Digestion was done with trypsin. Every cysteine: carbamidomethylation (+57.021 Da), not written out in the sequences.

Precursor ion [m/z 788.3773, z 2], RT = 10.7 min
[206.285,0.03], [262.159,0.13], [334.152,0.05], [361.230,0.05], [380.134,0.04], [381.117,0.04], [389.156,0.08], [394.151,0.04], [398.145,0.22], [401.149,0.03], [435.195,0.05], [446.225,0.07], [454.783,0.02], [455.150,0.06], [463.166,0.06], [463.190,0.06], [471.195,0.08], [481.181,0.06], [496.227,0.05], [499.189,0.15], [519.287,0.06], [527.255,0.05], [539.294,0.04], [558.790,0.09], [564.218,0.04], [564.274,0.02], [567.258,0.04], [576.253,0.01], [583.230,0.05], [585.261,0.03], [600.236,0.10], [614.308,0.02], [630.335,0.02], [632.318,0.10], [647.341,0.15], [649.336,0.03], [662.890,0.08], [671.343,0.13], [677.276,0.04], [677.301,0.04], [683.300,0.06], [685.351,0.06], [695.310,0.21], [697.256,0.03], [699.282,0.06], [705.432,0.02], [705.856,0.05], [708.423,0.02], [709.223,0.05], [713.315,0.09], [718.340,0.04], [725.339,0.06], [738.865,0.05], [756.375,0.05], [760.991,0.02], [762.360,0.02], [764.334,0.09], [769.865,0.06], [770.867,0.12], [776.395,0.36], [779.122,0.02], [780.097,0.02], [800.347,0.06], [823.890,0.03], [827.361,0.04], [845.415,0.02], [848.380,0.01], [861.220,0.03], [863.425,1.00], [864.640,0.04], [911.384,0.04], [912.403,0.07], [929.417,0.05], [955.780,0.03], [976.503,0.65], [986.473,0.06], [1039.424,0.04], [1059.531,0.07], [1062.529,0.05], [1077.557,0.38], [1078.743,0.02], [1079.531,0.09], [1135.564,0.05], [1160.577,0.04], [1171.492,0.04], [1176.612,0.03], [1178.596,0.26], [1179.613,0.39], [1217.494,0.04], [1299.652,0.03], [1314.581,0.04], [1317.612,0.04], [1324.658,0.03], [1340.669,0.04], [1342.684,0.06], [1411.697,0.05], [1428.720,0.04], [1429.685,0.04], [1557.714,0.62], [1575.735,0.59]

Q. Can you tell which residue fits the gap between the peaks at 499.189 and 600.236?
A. Here the gap is 101.047, a match for threonine (T) with its residue mass of 101.048.

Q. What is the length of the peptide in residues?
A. It has 14 residues.

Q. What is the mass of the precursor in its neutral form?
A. 1574.740 Da, the result of (m/z minus 1.00728) times 2.

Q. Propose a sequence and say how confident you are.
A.
#1 M[Oxidation]SYTTLSEQTGVSR | secure, 99%

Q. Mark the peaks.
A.
380.134	b3-H2O
398.145	b3
471.195	a4
481.181	b4-H2O
499.189	b4
519.287	y5
600.236	b5
647.341	y6
671.343	y12++
695.310	b6-H2O
705.856	y13-H2O++
713.315	b6
756.375	precursor-CH4SO++
776.395	y7
800.347	b7
845.415	y8-H2O
863.425	y8
911.384	b8-H2O
976.503	y9
1039.424	b9-H2O
1059.531	y10-H2O
1077.557	y10
1160.577	y11-H2O
1178.596	y11
1314.581	b12
1324.658	y12-NH3
1411.697	y13-NH3
1428.720	y13
1575.735	precursor

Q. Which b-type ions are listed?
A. b3, b4, b5, b6, b7 and b12.

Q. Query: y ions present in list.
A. y5, y6, y7, y8, y9, y10, y11, y12 and y13.

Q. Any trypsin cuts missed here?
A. None present.

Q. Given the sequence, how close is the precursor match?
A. From the calculated m/z, 788.3696, an error of +9.8 ppm follows.